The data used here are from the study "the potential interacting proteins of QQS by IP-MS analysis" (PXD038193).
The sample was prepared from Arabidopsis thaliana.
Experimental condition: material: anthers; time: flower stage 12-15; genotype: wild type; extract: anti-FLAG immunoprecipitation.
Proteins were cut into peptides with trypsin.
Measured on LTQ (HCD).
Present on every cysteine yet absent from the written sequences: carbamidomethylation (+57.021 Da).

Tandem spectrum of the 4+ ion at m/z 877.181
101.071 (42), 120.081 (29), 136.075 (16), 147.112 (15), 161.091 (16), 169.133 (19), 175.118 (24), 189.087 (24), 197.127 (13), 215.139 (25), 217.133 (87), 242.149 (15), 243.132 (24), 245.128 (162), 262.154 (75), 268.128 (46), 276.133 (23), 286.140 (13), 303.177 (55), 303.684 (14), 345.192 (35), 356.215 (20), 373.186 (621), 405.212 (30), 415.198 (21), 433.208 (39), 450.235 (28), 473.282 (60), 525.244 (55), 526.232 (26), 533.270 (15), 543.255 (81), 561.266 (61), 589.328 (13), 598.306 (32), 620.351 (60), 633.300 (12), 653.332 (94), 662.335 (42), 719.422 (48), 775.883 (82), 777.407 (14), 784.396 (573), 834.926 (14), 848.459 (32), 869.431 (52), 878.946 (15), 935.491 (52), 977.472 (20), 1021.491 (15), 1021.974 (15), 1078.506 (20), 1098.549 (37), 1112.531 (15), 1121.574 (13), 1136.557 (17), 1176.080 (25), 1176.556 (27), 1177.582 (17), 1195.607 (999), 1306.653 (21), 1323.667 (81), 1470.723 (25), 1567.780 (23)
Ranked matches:
1. EILIEESNVQPVNSPVTVCGDIHGQFHDLMK [very low, 30%]
Fragment matches: 147.112 = y1 | 1112.531 = y9 | 977.472 = y17(2+) | 1176.080 = y21(2+) | 243.132 = b2 | 356.215 = b3 | 215.139 = a2 | 101.071 = immonium Q | 120.081 = immonium F